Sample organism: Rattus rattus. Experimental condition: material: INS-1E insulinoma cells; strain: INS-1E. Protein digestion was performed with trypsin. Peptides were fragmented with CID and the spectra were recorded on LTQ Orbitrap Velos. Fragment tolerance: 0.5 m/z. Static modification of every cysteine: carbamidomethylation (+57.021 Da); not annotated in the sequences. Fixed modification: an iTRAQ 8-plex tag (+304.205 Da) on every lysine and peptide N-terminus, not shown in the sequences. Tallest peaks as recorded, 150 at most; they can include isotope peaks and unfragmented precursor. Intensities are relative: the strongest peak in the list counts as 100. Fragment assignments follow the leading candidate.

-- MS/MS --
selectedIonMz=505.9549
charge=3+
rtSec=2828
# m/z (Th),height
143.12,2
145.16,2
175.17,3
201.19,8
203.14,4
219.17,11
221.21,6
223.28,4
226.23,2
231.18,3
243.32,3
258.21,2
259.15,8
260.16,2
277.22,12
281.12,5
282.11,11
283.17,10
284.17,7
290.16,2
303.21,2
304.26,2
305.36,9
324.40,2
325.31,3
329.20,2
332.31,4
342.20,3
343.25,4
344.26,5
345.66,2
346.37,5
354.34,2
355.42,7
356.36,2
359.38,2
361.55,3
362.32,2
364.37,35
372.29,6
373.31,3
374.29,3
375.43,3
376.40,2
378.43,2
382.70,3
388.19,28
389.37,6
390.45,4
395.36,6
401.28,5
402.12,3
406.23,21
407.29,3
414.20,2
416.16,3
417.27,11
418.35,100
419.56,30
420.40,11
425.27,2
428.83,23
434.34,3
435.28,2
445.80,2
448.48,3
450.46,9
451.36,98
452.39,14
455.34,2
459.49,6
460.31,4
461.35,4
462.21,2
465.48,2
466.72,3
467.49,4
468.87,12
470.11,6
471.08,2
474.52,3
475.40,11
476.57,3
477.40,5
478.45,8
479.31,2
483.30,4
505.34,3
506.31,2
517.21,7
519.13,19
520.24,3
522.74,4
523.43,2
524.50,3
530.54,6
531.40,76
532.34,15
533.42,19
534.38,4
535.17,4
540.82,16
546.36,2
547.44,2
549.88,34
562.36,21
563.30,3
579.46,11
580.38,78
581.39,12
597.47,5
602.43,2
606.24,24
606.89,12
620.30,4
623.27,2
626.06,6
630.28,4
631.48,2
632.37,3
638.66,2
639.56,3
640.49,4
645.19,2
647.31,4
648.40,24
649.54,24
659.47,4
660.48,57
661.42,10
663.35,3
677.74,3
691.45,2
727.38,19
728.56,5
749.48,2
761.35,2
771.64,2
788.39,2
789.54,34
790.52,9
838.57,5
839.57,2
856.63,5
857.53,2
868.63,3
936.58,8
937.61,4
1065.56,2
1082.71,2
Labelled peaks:
ion	m/z
y1+	451.36
y2+	580.38
y3+	727.38
y3++	364.37
y4++	428.83
y6++	549.88
b1+	418.35
b2+	531.40
b3+	660.48
b4+	789.54
b5+	936.58
b5++	468.87
b6+	1065.56
b6++	533.42
y2-H2O+	562.36
y6-H2O++	540.82
y1+ isotope	452.39
b2+ isotope	532.34
y2-H2O+ isotope	563.30
y2+ isotope	581.39
b3+ isotope	661.42
y3+ isotope	728.56
b4+ isotope	790.52
b5+ isotope	937.61
Plausible peptides:
1) ILEEM[+15.9949]EK 85%
2) LLEEM[+15.9949]EK 10%
I/L variants: identical fragment masses.
PTMs: oxidation on M5; Molecular formula: C52[13C]14H114N14[15N]2O21S; Calculated monoisotopic mass: 1514.8476 Da; Mass error: -3.1 ppm; Matched intensity: 52%; Backbone bonds with an ion: 6 of 6